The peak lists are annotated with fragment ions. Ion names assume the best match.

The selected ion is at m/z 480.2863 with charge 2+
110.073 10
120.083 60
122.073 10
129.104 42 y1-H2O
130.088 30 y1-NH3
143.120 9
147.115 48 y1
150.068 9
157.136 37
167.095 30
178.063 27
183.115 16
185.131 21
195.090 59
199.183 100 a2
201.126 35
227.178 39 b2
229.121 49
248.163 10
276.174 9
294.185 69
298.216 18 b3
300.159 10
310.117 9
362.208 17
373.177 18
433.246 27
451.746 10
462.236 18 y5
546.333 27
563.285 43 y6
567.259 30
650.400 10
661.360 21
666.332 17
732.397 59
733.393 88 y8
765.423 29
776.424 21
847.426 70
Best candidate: LIAVTGSNGK
Conf.: confident
Competing matches: none
Calculated monoisotopic mass: 958.5447 Da
Intensity explained: 34%
Bond coverage: 5 of 9
Neutral mass: 958.558 Da

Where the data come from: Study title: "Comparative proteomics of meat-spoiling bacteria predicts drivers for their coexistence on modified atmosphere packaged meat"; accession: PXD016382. The sample: material: bacterial cells; medium: meat simulation medium; time: exponential growth phase. The digestion used trypsin. Measured on Q Exactive HF-X (HCD).